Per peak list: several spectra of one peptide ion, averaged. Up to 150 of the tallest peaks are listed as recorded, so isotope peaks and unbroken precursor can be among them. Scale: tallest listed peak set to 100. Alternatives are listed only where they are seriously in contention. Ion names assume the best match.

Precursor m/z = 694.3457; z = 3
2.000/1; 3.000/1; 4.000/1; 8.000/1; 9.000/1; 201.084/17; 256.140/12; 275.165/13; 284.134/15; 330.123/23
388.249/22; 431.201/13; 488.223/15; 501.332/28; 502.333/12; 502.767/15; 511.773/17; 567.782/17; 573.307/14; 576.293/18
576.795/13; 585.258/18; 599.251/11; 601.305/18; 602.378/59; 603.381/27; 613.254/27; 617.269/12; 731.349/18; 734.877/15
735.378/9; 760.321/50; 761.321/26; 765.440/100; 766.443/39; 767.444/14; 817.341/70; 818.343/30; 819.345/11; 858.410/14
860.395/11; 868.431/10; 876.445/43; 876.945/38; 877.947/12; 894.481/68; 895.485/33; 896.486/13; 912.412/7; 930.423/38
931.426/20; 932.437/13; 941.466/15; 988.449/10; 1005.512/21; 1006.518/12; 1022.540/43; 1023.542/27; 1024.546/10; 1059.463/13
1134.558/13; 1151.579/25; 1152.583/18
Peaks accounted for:
mz,ion
765.440,y6
817.341,b7
894.481,y7
602.378,y5
760.321,b6
876.445,y14^2
1022.540,y8
766.443,y6+i
876.945,y14^2+i
930.423,b8
895.485,y7+i
818.343,b7+i
501.332,y4
613.254,b5
603.381,y5+i
1023.542,y8+i
761.321,b6+i
1151.579,y9
330.123,b3
388.249,y3
931.426,b8+i
576.293,y9^2
585.258,a5
1152.583,y9+i
601.305,PWFGI internal
511.773,y8^2
567.782,y9-17^2
201.084,b2
502.767,y8-18^2
734.877,y12^2
488.223,PWFG internal
284.134,PW internal
767.444,y6+2i
896.486,y7+2i
275.165,y2
431.201,PWF internal
1059.463,b9
576.795,y9^2+i
932.437,b8+2i
1134.558,y9-17
256.140,PW-28 internal
502.333,y4+i
819.345,b7+2i
1024.546,y8+2i
735.378,y12^2+i
912.412,b8-18
What it could be:
1. AEEPWFGIEQEYTLLQK: 0.99
Calculated monoisotopic mass: 2080.0153 Da; Matched intensity: 88%; Bond coverage: 13 of 16; From protein: Glutamine synthetase root isozyme 2 (GLN2, P38560); Location: 121-137; Organism: Zea mays

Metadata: Organism: Zea mays. Fragment ions were generated by CID.